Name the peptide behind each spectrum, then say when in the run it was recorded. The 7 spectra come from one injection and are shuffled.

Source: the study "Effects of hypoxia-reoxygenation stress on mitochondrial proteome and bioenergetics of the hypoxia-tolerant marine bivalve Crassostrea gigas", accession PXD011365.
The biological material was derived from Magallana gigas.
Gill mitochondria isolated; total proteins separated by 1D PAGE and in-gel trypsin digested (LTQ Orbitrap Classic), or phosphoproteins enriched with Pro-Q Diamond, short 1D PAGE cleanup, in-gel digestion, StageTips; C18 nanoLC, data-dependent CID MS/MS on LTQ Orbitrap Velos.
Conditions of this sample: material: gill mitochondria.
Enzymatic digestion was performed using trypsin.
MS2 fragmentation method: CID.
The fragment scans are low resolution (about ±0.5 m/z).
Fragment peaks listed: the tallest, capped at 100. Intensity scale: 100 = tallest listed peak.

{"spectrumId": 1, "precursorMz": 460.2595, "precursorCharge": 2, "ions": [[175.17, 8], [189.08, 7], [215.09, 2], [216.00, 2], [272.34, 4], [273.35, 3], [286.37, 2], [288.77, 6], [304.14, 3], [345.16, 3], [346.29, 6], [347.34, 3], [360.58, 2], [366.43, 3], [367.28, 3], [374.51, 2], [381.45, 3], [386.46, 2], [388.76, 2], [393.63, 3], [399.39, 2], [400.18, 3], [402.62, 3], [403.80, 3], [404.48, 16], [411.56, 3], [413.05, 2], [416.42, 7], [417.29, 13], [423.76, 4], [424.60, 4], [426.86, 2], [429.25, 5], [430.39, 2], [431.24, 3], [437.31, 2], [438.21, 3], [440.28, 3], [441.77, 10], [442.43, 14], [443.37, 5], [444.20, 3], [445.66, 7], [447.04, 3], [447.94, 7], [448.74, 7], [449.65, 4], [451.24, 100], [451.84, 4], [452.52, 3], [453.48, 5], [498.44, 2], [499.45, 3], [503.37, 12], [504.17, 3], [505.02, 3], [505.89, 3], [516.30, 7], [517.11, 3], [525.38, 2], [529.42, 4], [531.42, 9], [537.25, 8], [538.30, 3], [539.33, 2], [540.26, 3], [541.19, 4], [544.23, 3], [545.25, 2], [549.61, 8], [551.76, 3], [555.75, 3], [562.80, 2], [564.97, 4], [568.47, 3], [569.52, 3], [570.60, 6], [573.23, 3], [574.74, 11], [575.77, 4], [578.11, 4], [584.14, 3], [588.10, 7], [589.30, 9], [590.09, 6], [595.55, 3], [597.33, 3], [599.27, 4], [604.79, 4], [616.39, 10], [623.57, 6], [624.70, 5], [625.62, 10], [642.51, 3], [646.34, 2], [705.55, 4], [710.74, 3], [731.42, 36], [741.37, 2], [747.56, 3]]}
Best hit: STDLVGSLK
Confidence: high, 99%
Peak labels: precursor-H2O^2 = 451.24; y7 = 731.42; b4 = 417.29; y5 = 503.37; y6 = 616.39; b2 = 189.08; b5 = 516.30; b3 = 304.14; b6 = 573.23; b5 M+1 = 517.11
Elution time: 37.4 minutes

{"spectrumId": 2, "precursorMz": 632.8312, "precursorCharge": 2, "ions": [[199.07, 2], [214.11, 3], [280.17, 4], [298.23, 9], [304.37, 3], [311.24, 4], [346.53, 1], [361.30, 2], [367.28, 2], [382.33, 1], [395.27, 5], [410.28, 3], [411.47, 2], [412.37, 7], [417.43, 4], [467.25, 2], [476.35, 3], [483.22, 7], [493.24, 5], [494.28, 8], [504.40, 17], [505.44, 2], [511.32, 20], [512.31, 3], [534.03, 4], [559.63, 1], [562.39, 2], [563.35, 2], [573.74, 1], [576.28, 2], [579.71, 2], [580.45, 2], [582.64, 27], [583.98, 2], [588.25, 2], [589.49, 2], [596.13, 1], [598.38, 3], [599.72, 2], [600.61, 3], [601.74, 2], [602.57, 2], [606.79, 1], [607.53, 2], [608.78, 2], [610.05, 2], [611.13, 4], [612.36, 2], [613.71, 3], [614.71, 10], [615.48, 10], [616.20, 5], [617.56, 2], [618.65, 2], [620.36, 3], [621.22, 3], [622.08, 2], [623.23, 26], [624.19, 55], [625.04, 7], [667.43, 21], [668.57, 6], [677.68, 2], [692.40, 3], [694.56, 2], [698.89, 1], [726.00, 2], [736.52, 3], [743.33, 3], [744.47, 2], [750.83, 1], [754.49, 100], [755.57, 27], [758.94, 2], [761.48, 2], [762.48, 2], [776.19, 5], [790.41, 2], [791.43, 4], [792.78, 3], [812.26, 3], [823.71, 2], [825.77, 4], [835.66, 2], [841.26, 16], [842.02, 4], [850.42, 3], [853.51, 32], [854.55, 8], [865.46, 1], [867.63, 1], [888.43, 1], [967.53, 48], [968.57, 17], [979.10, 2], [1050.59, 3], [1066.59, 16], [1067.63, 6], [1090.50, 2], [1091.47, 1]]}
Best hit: TPVNVSYSLER
Confidence: high, 99%
Peak labels: y6 = 754.49; precursor-H2O^2 = 624.19; y8 = 967.53; y7 = 853.51; y10^2 = 582.64; y6 M+1 = 755.57; y5 = 667.43; b5 = 511.32; y8 M+1 = 968.57; y4 = 504.40; y9 = 1066.59; b3 = 298.23; y7 M+1 = 854.55; b5-NH3 = 494.28; b4 = 412.37; y9 M+1 = 1067.63; y5 M+1 = 668.57; b5-H2O = 493.24; b4-NH3 = 395.27; b3-H2O = 280.17; y3 = 417.43; y2 = 304.37; b7-H2O = 743.33; y6-H2O = 736.52; b6 = 598.38; b5 M+1 = 512.31; b7 = 761.48; y4 M+1 = 505.44; b6-H2O = 580.45
Elution time: 41.4 minutes

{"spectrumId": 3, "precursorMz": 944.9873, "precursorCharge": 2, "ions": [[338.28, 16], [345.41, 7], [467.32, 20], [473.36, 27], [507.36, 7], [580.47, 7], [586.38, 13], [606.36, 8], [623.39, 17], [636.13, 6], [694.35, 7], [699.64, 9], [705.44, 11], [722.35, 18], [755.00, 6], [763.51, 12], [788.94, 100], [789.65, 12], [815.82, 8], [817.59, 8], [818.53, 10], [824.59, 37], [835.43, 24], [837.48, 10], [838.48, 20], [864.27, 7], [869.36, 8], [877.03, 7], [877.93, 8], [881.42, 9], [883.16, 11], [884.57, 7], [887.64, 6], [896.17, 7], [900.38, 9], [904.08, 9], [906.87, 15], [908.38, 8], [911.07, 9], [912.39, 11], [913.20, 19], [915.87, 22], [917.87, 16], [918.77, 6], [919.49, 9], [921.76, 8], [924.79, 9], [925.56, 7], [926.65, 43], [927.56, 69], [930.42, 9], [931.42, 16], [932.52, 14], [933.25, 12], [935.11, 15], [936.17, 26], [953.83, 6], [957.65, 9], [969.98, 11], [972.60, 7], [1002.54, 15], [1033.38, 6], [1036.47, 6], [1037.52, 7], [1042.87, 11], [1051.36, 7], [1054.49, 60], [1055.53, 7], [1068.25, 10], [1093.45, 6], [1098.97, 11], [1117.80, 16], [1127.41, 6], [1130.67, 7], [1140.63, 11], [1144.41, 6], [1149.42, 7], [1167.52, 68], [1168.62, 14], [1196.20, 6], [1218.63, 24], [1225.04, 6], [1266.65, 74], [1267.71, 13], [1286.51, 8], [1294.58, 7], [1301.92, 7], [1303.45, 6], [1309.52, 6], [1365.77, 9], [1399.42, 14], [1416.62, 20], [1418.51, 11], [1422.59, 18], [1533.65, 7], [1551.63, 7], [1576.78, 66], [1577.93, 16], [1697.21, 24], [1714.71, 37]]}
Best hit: AGIAPNVVLTDEEIEYR
Confidence: high, 99%
Peak labels: y13^2 = 788.94; y10 = 1266.65; y9 = 1167.52; y13 = 1576.78; y8 = 1054.49; y14^2 = 824.59; b16 = 1714.71; precursor-H2O^2 = 936.17; b9 = 835.43; y6 = 838.48; y3 = 467.32; b14 = 1422.59; b8 = 722.35; b7 = 623.39; y2 = 338.28; y13 M+1 = 1577.93; y9 M+1 = 1168.62; y10 M+1 = 1267.71; b8-NH3 = 705.44; b9-NH3 = 818.53; b10-NH3 = 919.49; y11 = 1365.77; b9-H2O = 817.59; b7-NH3 = 606.36; y8 M+1 = 1055.53; b15 = 1551.63; y8-NH3 = 1037.52; a8 = 694.35; b11 = 1051.36; y9-H2O = 1149.42; y4 = 580.47; b15-H2O = 1533.65; b6-NH3 = 507.36; b13 = 1309.52; y8-H2O = 1036.47
Elution time: 62.0 minutes

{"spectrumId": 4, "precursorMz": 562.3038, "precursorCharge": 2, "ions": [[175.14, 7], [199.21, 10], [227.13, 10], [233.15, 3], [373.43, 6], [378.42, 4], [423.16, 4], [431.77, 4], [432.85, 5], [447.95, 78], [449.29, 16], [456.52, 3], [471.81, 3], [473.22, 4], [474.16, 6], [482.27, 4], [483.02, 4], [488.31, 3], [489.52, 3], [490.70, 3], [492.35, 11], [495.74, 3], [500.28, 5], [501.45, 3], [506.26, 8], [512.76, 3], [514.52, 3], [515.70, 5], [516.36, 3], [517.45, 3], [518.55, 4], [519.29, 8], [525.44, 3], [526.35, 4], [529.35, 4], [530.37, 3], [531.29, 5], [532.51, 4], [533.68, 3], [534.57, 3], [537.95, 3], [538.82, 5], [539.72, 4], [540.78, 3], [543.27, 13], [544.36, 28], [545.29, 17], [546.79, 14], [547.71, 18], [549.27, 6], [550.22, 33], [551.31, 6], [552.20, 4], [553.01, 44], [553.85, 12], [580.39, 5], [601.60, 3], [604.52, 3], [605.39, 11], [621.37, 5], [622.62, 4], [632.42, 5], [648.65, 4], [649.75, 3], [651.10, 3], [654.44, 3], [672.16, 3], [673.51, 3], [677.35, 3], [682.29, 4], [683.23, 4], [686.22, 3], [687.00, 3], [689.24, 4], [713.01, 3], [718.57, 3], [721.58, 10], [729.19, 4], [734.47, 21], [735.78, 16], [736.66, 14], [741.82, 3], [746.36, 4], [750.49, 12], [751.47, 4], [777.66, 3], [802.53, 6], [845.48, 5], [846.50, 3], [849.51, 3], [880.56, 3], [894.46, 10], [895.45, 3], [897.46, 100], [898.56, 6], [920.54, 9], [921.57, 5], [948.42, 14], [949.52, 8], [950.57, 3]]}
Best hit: LIYELNSSGK
Confidence: high, 99%
Peak labels: y8 = 897.46; precursor-H2O^2 = 553.01; y7 = 734.47; y8^2 = 449.29; y5 = 492.35; y6 = 605.39; b2 = 227.13; a2 = 199.21; b8 = 920.54; b4 = 519.29; y8 M+1 = 898.56; b5 = 632.42; b8 M+1 = 921.57
Elution time: 41.5 minutes

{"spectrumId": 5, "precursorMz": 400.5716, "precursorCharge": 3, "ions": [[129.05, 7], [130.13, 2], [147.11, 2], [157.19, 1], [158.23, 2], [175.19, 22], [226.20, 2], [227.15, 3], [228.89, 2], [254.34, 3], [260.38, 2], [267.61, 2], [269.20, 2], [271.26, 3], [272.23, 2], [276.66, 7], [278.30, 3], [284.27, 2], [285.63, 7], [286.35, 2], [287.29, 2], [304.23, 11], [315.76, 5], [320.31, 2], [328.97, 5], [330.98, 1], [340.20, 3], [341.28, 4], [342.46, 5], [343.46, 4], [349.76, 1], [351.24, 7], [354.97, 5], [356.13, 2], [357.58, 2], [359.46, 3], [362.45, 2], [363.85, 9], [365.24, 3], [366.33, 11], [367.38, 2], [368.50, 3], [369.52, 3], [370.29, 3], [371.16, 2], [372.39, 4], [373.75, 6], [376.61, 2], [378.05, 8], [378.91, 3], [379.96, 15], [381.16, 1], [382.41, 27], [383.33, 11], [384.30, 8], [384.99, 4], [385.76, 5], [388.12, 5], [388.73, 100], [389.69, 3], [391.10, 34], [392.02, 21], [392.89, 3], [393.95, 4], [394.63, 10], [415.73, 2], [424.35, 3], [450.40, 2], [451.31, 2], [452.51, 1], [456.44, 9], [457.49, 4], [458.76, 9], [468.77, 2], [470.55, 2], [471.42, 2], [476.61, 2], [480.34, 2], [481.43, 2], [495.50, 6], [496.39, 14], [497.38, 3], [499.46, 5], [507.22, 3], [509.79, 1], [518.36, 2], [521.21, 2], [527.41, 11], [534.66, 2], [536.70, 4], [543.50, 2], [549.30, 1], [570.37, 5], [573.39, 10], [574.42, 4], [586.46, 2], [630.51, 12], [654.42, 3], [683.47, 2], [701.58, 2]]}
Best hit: KPATTASSPLVK
Confidence: high, 99%
Peak labels: y6 = 630.51; b11^2 or y11-H2O^2 = 527.41; precursor-H2O^3 = 394.63; y4 = 456.44; b8-H2O^2 = 363.85; b6 = 570.37; y1 = 147.11; y5 = 543.50
Elution time: 11.0 minutes

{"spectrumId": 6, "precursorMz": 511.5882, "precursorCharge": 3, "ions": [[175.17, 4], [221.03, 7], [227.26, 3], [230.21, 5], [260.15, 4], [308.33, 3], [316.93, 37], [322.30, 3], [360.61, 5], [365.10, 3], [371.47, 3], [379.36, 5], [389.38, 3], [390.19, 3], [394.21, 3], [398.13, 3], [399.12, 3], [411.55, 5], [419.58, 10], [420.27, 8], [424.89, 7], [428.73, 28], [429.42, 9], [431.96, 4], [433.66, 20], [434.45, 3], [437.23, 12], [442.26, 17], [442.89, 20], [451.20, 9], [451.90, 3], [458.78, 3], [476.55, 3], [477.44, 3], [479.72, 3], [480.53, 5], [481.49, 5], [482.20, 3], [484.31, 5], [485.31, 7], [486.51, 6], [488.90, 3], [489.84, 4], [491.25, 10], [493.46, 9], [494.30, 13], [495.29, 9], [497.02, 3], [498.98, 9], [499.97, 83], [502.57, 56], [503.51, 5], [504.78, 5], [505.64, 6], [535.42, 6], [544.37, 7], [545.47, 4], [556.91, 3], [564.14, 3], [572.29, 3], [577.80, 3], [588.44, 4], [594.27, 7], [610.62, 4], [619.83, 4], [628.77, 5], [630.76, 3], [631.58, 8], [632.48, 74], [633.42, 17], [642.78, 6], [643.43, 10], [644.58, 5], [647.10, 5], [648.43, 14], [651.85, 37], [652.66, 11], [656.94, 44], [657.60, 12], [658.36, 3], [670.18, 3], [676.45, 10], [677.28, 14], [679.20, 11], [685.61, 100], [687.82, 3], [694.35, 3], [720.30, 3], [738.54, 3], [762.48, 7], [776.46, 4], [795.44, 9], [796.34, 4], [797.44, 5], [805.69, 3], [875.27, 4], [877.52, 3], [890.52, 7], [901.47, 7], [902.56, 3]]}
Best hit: YGGEHVNGSPFQLK
Confidence: high, 99%
Peak labels: y13^2 = 685.61; b10^2 = 499.97; y5 = 632.48; y12^2 = 656.94; y5^2 = 316.93; y5 M+1 = 633.42; b9-H2O^2 = 442.26; b6 = 643.43; y13-H2O^2 = 676.45; y11^3 = 419.58; b9^2 = 451.20; b2 = 221.03; b9 = 901.47; y8 = 890.52; y4 = 535.42; b6 M+1 = 644.58; y7 = 776.46; b9 M+1 = 902.56
Elution time: 40.9 minutes

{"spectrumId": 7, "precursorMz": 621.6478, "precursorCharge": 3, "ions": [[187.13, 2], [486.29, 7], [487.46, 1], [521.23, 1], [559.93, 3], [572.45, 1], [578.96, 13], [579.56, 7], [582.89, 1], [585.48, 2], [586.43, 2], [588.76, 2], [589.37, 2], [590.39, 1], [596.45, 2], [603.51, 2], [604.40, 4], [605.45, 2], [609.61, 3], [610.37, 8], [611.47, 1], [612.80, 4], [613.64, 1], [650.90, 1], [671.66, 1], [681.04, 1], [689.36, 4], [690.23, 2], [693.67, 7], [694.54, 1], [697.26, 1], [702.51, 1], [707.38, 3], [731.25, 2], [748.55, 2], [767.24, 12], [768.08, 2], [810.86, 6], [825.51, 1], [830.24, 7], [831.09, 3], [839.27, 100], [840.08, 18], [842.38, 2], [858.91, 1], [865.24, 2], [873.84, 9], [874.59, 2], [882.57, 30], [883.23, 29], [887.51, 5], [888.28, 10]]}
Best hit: VSGSFNDWKEQVPLEK
Confidence: high, 99%
Peak labels: y14^2 = 839.27; y15^2 = 882.57; y9^2 = 578.96; y12^2 = 767.24; y15-H2O^2 or y15-NH3^2 = 873.84; y4 = 486.29; y11^2 = 693.67; b7 = 707.38; y15^3 = 588.76; y5 = 585.48; y7 = 842.38; y4 M+1 = 487.46
Elution time: 52.8 minutes